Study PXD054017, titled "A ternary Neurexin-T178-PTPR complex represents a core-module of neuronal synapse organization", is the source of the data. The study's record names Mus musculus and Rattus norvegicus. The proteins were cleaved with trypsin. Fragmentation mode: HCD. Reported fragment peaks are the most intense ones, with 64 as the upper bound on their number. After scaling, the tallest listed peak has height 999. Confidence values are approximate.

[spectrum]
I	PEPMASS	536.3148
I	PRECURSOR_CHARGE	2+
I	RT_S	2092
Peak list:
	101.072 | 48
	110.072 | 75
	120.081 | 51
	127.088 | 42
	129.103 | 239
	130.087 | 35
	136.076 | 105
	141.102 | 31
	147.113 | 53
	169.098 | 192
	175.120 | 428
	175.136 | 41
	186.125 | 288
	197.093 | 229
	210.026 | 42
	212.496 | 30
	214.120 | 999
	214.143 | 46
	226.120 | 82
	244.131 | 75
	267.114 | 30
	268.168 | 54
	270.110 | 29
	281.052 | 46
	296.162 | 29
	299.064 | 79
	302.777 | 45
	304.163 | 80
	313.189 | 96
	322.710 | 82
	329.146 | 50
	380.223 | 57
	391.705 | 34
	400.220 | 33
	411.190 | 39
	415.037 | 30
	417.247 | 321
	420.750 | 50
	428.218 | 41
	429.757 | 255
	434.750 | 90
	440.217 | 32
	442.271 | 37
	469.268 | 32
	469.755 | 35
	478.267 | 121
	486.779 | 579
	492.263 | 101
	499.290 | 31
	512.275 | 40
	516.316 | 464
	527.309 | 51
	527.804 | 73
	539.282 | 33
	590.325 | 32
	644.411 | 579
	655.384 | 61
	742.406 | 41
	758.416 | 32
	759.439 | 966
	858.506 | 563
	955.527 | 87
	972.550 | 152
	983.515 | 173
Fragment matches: 175.120 y1 +R; 304.163 y2 +E; 417.247 y3 +L; 516.316 y4 +V; 644.411 y5 +K; 322.710 y5++; 759.439 y6 +D; 380.223 y6++; 858.506 y7 +V; 429.757 y7++; 972.550 y8 +N; 486.779 y8++; 214.120 b2 +VN; 313.189 b3 +V; 428.218 b4 +D; 655.384 b6 +KV; 400.220 y3-NH3; 499.290 y4-NH3; 742.406 y6-NH3; 420.750 y7-H2O++; 955.527 y8-NH3; 478.267 y8-NH3++; 197.093 b2-NH3; 296.162 b3-NH3; 411.190 b4-NH3; 539.282 b5-NH3; 186.125 a2; 527.309 prec-H2O++; 527.804 prec-NH3++; 244.131 int. DK; 329.146 int. NVD; 442.271 int. VDKV
Likeliest peptide: VNVDKVLER [0.99]
PTMs: none
Matched intensity: 78%
Cleavages seen: 8 of 8
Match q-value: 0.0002